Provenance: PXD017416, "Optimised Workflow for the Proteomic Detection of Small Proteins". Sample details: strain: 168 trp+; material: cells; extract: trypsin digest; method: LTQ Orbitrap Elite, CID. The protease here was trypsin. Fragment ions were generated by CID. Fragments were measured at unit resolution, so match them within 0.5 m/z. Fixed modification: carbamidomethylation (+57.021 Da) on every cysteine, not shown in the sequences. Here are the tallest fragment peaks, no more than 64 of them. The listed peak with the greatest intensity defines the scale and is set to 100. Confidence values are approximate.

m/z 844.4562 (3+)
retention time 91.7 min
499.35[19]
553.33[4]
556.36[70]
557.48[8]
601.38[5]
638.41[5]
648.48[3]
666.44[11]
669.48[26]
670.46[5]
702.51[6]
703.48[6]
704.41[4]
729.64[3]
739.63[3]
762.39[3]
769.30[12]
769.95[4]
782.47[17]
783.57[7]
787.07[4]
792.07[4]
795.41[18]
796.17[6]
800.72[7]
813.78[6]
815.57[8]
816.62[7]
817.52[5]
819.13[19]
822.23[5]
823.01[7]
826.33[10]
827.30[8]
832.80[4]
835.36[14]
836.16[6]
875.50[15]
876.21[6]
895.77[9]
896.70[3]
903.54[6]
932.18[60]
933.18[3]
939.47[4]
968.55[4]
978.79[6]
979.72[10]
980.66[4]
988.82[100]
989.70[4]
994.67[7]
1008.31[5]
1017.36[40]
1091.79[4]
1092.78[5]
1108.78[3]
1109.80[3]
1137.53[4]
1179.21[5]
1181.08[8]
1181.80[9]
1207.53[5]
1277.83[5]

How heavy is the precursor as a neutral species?
The neutral mass is 2530.347 Da, from (m/z − 1.00728) × 3.

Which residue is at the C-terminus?
R, that is, arginine.

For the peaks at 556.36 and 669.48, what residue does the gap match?
The gap amounts to 113.12; the matching residue is leucine or isoleucine (L/I) at residue mass 113.08.

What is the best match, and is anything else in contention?
AVSGDSVQNHIDKADVLLLGPQVR
Posterior probability: 99%

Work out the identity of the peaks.
499.35: y4; 556.36: y5 +G; 669.48: y6 +L; 782.47: y7 +L; 895.77: y8 +L; 994.67: y9 +V; 1109.80: y10 +D; 1181.08: y22^2+; 819.13: b16^2+; 875.50: b17^2+ +L; 932.18: b18^2+ +L; 988.82: b19^2+ +L; 1017.36: b20^2+ +G; 1179.21: b23^2+ +PQV; 979.72: b19-H2O^2+; 769.30: y14^2+ or b15^2+; 557.48: y5 13C; 670.46: y6 13C; 783.57: y7 13C; 896.70: y8 13C

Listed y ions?
y4, y5, y6, y7, y8, y9, y10 and y22.